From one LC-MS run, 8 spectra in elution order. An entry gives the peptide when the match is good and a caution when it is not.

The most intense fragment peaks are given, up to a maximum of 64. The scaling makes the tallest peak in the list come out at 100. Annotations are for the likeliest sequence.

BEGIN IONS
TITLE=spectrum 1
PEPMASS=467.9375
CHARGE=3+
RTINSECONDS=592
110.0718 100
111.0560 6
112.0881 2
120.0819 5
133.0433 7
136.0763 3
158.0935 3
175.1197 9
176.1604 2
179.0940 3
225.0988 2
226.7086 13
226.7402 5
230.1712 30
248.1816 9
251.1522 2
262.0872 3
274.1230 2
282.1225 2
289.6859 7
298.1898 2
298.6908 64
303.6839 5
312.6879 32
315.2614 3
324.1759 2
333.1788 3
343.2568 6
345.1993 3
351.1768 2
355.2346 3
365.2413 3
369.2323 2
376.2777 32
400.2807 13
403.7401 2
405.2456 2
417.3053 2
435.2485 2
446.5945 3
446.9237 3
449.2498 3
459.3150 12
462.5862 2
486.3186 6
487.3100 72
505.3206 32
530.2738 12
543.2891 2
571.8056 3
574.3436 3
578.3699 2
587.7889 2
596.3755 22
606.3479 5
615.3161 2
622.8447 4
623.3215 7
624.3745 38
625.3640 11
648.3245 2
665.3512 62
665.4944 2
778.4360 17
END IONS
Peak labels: none made
Match: unknown
Precursor neutral mass: 1400.791 Da

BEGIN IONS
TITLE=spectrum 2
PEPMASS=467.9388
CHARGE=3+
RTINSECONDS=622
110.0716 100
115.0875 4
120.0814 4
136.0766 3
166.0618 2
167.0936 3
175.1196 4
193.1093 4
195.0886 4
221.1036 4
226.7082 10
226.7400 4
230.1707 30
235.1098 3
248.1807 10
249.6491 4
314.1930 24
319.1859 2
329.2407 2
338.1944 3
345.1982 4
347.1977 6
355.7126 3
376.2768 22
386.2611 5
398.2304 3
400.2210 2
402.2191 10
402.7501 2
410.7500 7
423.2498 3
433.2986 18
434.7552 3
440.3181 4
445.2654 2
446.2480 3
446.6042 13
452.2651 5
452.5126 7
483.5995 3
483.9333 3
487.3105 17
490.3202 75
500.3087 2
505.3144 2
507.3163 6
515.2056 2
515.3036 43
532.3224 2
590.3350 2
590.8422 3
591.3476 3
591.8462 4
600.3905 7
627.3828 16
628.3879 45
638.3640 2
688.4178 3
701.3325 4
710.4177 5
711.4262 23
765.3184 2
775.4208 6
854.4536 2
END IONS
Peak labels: none made
Match: no peptide assigned
Precursor neutral mass: 1400.795 Da

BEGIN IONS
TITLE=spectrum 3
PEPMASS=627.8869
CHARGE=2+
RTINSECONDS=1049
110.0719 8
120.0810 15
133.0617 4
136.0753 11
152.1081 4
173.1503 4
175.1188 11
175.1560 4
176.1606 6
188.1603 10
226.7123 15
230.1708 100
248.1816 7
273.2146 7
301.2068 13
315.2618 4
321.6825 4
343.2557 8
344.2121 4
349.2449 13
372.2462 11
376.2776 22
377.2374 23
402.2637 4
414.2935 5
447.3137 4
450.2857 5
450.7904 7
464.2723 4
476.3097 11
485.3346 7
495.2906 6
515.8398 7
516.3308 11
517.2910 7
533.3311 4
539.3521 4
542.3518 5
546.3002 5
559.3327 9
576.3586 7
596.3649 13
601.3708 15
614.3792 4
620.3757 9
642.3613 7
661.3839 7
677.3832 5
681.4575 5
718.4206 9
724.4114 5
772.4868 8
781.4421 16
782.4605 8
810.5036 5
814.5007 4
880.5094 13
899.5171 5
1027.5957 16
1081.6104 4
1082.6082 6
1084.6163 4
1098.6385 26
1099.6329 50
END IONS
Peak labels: none made
Match: none found
Precursor neutral mass: 1253.759 Da
Several fragments fit a peptide of similar m/z: [TMT6plex]-FVGQGYK[TMT6plex]/2 at m/z 628.89, with y1 376.2776, b2 476.3097, b3 533.3311, y3 596.3649, b4 661.3839, y4 724.4114, y5 781.4421, y6 880.5094

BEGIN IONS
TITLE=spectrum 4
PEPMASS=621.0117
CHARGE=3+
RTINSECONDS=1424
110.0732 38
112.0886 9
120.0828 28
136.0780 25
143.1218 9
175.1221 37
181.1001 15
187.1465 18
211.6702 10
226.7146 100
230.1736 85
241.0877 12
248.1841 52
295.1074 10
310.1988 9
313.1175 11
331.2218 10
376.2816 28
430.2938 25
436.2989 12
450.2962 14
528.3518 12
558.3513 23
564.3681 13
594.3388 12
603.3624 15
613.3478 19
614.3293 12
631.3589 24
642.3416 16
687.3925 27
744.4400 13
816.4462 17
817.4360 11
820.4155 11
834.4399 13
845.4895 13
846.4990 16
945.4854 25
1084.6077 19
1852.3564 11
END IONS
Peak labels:
  175.1221 y1 +R
  631.3589 y5
  744.4400 y6 +L
  845.4895 y7 +T
  430.2938 b2 +[TMT6plex]-IS
  558.3513 b3 +Q
  687.3925 b4 +E
  816.4462 b5 +E
  945.4854 b6 +E
  613.3478 y5-H2O
  614.3293 y5-NH3
  112.0886 Imm-R-NH3
  230.1736 whole tag
  817.4360 b5 M+1
Match: [TMT6plex]-ISQEEEATLNTLQR (98%)
Matched intensity: 39%
Cleavages seen: 9 of 13
Source protein: AIG1-type G domain-containing protein (AXX17_At1g34690, A0A178WC00)
Taxon: Arabidopsis thaliana
Precursor neutral mass: 1860.013 Da

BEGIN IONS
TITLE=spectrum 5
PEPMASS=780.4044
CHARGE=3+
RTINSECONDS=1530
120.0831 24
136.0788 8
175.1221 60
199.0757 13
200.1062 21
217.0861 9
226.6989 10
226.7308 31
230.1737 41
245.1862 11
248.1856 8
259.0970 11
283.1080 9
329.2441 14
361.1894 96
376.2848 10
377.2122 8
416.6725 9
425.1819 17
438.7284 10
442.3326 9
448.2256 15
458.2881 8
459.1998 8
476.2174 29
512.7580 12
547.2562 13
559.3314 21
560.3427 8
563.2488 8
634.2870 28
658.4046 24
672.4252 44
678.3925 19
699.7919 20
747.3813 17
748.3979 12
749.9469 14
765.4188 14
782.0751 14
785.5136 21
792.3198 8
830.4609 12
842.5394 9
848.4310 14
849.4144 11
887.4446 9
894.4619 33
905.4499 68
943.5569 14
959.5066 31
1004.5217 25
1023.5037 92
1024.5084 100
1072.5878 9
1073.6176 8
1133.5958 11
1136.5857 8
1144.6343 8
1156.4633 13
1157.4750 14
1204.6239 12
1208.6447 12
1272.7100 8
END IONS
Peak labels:
  175.1221 y1 +R
  361.1894 y3 +AD
  448.2256 y4 +S
  563.2488 y5 +D
  792.3198 y7 +ND
  1156.4633 y10 +NSY
  458.2881 b2 +[TMT6plex]-EV
  559.3314 b3 +T
  672.4252 b4 +L
  785.5136 b5 +L
  842.5394 b6 +G
  136.0788 Imm-Y
  230.1737 whole tag
  560.3427 b3 M+1
  1157.4750 y10 M+1
Match: [TMT6plex]-EVTLLGQNVNSYNDDSADR (85%); alternatively none of these (15%)
Matched intensity: 29%
Cleavages seen: 11 of 18
Precursor neutral mass: 2338.191 Da
Apparently also in the isolation window: [TMT6plex]-M[Oxidation]ISTSEEIAQVGTISANGER/3 at m/z 780.07, with b5 765.4188, b6 894.4619, b7 1023.5037, b8 1136.5857

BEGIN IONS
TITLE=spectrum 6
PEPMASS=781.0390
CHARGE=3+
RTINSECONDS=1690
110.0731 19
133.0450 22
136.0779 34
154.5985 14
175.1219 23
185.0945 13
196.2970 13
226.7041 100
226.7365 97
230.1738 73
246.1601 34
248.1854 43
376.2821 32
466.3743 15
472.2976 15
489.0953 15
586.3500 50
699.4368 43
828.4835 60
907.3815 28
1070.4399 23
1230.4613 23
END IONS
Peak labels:
  175.1219 y1 +R
  246.1601 y2 +A
  907.3815 y8
  1070.4399 y9 +Y
  586.3500 b3 +[TMT6plex]-LEN
  699.4368 b4 +I
  828.4835 b5 +E
  185.0945 internal PS
  133.0450 Imm-C(cam)
  136.0779 Imm-Y
  230.1738 whole tag
Match: [TMT6plex]-LENIEPSVC[Carbamidomethyl]YGDMDQDAR (99%)
Matched intensity: 51%
Cleavages seen: 7 of 17
Precursor neutral mass: 2340.095 Da

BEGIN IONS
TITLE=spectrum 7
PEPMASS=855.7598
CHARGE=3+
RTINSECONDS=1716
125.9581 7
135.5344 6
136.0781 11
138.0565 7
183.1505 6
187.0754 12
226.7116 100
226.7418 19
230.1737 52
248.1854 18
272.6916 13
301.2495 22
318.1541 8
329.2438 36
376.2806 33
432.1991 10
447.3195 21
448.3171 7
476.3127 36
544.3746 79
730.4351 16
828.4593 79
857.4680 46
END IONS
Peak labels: none made
Match: unidentified
Precursor neutral mass: 2564.258 Da

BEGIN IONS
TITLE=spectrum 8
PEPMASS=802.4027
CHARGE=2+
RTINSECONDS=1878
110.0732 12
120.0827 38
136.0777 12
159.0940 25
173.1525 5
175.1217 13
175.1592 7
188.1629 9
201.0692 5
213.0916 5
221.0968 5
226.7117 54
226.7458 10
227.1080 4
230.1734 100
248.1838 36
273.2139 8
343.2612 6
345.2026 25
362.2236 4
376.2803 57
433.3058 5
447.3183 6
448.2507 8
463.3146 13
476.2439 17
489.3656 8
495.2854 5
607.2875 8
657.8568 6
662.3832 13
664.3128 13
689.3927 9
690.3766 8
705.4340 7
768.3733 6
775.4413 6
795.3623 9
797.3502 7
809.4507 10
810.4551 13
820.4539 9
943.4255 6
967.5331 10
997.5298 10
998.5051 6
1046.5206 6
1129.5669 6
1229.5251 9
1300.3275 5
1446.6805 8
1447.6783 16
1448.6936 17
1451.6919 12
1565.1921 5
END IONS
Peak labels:
  376.2803 y1 +K[TMT6plex]
  662.3832 y5
  809.4507 y6 +F
  997.5298 y8 +GM
  345.2026 b1 +[TMT6plex]-D
  476.2439 b2 +M
  607.2875 b3 +M
  664.3128 b4 +G
  795.3623 b5 +M
  448.2507 a2
  120.0827 Imm-F
  230.1734 whole tag
Match: [TMT6plex]-DMMGMFGGGDK[TMT6plex] (95%)
Matched intensity: 42%
Cleavages seen: 7 of 10
Precursor neutral mass: 1602.791 Da

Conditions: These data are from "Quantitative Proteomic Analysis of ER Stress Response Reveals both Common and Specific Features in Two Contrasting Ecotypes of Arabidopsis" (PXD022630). The sample originates from Arabidopsis thaliana. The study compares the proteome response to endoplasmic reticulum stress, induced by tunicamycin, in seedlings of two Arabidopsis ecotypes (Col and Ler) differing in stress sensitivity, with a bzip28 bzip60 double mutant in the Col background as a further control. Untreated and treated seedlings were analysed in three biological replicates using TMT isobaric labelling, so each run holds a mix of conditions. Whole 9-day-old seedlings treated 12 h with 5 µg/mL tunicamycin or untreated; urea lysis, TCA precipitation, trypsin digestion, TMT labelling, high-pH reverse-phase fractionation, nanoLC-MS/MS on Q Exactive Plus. Sample conditions: material: whole seedlings. enzyme=trypsin. The technique used to fragment the peptides was HCD.